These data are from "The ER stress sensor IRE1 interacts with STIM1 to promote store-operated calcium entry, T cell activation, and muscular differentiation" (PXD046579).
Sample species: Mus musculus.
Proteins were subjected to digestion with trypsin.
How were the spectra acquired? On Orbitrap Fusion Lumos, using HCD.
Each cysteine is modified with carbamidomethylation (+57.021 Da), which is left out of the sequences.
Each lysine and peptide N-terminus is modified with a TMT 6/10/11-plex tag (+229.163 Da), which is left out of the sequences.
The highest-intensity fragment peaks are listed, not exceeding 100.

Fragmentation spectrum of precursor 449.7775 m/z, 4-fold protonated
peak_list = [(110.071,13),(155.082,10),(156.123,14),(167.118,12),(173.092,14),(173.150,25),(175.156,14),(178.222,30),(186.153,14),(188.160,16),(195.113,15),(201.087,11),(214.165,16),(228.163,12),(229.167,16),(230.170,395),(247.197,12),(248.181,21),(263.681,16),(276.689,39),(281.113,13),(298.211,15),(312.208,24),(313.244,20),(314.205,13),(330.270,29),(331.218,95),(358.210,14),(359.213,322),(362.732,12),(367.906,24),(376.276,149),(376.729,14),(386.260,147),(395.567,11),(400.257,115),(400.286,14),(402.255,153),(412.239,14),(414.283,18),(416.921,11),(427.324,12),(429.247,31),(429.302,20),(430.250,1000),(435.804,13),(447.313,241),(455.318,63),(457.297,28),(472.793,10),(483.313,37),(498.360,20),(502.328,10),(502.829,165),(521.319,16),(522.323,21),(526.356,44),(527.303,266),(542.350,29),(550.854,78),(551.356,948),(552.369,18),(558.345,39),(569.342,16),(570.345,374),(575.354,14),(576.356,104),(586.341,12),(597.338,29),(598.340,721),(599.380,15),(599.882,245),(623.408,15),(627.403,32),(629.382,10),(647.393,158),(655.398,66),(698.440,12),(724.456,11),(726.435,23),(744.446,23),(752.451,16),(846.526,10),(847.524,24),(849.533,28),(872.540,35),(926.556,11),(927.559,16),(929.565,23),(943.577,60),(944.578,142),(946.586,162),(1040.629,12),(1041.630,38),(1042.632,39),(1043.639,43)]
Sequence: EAPAPPKAEAK [firm]
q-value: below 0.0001
Peak identities:
| m/z | ion |
|---|---|
| 167.118 | internal-PP-CO |
| 173.092 | internal-AE-CO |
| 195.113 | internal-PP |
| 201.087 | internal-AE |
| 230.170 | tag ion |
| 331.218 | a1 |
| 359.213 | b1 |
| 367.906 | y6(3+) |
| 376.276 | y1 |
| 400.257 | y7(3+) |
| 402.255 | a2 |
| 412.239 | b2-H2O |
| 427.324 | internal-PK-CO |
| 429.302 | y2-H2O |
| 430.250 | b2 |
| 447.313 | y2 |
| 455.318 | internal-PK |
| 502.829 | y5(2+) |
| 526.356 | internal-PKA |
| 527.303 | b3 |
| 542.350 | y6-H2O(2+) |
| 551.356 | y6(2+) |
| 552.369 | internal-PPK |
| 558.345 | y3-H2O |
| 570.345 | a4 |
| 575.354 | b7(2+) |
| 576.356 | y3 |
| 598.340 | b4 |
| 599.882 | y7(2+) |
| 623.408 | internal-APPK |
| 629.382 | y4-H2O |
| 647.393 | y4 |
| 655.398 | internal-PKAE |
| 726.435 | internal-PKAEA |
| 752.451 | internal-PPKAE |